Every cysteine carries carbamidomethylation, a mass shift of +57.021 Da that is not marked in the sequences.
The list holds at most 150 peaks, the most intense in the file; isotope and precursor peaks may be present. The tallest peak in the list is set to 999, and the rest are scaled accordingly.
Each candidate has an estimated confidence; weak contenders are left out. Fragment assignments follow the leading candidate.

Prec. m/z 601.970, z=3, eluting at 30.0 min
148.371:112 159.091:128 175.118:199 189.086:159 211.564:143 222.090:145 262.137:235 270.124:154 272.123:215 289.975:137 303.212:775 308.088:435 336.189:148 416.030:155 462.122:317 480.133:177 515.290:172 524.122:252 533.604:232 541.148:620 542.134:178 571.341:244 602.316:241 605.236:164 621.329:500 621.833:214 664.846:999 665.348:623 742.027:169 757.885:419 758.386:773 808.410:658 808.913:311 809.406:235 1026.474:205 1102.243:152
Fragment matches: imm. W at 159.091, y1 at 175.118, b2 at 189.086, a3 at 262.137, b3-H2O at 272.123, y2 at 303.212, y9++ at 515.290, y11++ at 621.329, y11++ isotope at 621.833, y12++ at 664.846, y12++ isotope at 665.348, y13++ at 757.885, y14++ at 808.410, y14++ isotope at 808.913
Likeliest peptide: TSTWSPDRLGDLGDKR - very likely
Elemental formula: C76H122N24O27; Calculated mass: 1802.8911 Da; Share of listed intensity explained: 51%; Bond coverage: 7 of 15; Organism: Mycolicibacterium smegmatis; Observed mass: 1802.888 Da

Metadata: Sample source (organism): Mycolicibacterium smegmatis. Conditions of this sample: material: cells; genotype: CarD-FLAG; treatment: anhydrotetracycline induction; dose: 1 ng/mL anhydrotetracycline; time: stationary phase (24 h); medium: Middlebrook 7H9 with 0.2% glycerol and 0.05% Tween 80; extract: anti-FLAG immunoprecipitation eluate. The protease used was trypsin. How were the spectra acquired? On Orbitrap Fusion Lumos, using HCD.